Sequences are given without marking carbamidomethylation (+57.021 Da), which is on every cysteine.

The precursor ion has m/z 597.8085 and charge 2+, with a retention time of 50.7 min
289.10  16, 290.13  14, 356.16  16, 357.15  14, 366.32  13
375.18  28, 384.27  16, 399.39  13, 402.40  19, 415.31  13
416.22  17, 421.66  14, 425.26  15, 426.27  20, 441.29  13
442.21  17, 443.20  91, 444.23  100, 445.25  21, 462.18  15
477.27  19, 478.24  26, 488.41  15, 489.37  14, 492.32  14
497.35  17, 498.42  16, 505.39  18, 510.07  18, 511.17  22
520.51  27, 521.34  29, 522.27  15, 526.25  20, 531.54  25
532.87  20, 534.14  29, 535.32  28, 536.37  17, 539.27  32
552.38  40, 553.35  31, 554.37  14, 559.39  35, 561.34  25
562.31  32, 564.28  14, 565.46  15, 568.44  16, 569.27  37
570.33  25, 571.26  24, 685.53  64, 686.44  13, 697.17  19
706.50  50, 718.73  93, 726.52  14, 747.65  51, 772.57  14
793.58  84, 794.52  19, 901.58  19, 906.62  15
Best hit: GGSSLSFADVVR
Estimated probability: 0.99
Calculated mass: 1193.6041 Da; Precursor mass error: -1.3 ppm; Share of listed intensity explained: 18%; Backbone bonds with an ion: 6 of 11; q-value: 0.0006; Protein: Uncharacterized protein (TCDM_00495, V5BBT3); Location: 76-87; Precursor neutral mass: 1193.602 Da; Stretches of unproven order: G2-S4, D9-R12
Interpreted peaks:
289.10  16 = b4, 290.13  14 = ?, 356.16  16 = ?, 357.15  14 = ?, 366.32  13 = ?
375.18  28 = ?, 384.27  16 = b5-H2O, 399.39  13 = ?, 402.40  19 = b5, 415.31  13 = ?
416.22  17 = ?, 421.66  14 = ?, 425.26  15 = ?, 426.27  20 = ?, 441.29  13 = ?
442.21  17 = ?, 443.20  91 = ?, 444.23  100 = ?, 445.25  21 = ?, 462.18  15 = ?
477.27  19 = ?, 478.24  26 = ?, 488.41  15 = y4, 489.37  14 = ?, 492.32  14 = ?
497.35  17 = ?, 498.42  16 = ?, 505.39  18 = ?, 510.07  18 = ?, 511.17  22 = ?
520.51  27 = ?, 521.34  29 = ?, 522.27  15 = ?, 526.25  20 = ?, 531.54  25 = ?
532.87  20 = ?, 534.14  29 = ?, 535.32  28 = ?, 536.37  17 = ?, 539.27  32 = ?
552.38  40 = ?, 553.35  31 = ?, 554.37  14 = ?, 559.39  35 = y5, 561.34  25 = ?
562.31  32 = ?, 564.28  14 = ?, 565.46  15 = ?, 568.44  16 = ?, 569.27  37 = y11²⁺
570.33  25 = ?, 571.26  24 = ?, 685.53  64 = ?, 686.44  13 = ?, 697.17  19 = ?
706.50  50 = y6, 718.73  93 = ?, 726.52  14 = ?, 747.65  51 = ?, 772.57  14 = ?
793.58  84 = y7, 794.52  19 = y7 isotope, 901.58  19 = ?, 906.62  15 = y8

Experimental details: Organism: Trypanosoma cruzi Dm28c. Recorded for this sample: strain: Dm28c; treatment: pull-down bait TceIF4AIII. The proteins were cleaved with trypsin. Mass spectrometer: LTQ Orbitrap XL ETD. Fragment masses are of low resolution, good to about 0.5 m/z.